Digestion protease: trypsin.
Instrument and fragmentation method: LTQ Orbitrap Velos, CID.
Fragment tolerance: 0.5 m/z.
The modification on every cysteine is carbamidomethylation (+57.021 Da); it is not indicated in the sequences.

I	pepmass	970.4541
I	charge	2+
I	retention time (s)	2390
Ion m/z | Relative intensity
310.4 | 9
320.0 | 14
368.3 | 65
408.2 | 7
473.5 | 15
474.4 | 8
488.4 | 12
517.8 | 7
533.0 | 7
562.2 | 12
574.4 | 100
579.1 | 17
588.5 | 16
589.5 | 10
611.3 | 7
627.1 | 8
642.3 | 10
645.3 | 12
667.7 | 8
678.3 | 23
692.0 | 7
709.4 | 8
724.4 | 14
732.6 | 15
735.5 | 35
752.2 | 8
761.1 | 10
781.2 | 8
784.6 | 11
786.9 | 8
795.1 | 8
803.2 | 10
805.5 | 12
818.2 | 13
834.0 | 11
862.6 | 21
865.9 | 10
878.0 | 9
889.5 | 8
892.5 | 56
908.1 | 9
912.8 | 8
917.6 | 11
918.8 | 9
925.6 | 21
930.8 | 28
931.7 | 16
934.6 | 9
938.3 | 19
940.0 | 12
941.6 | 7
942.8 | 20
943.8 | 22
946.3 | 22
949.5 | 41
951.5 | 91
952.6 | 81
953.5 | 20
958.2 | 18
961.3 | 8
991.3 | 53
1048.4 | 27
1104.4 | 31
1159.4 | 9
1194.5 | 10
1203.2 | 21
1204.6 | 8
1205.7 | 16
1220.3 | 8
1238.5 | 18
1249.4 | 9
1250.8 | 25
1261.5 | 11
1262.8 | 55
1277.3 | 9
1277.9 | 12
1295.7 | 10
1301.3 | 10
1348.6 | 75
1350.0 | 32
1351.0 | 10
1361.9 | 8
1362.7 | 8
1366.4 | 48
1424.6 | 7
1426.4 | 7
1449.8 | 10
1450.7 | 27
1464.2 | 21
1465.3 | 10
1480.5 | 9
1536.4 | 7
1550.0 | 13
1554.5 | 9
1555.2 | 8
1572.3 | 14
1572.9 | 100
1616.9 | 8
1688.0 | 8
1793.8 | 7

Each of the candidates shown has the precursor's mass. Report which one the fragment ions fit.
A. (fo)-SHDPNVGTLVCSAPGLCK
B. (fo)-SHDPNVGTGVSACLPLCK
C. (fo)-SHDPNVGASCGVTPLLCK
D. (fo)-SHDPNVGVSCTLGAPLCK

Answer: A
Matched b and y ions stand at 24 for A, 14 for B, 14 for C and 17 for D.

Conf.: very likely
Annotation:
ion	m/z
y5	574.4
y6	645.3
y8	892.5
y9	991.3
y10	1104.4
y11	1205.7
y12	1262.8
y13	1361.9
y15	1572.9
y15++	786.9
y16	1688.0
y17++	912.8
b3	368.3
b5	579.1
b6	678.3
b7	735.5
b9	949.5
b10	1048.4
b12	1295.7
b13	1366.4
b15++	761.1
b17	1793.8
b5-NH3	562.2
b13-H2O	1348.6
b16-NH3	1616.9
y7 or b14++	732.6
y13 M+1	1362.7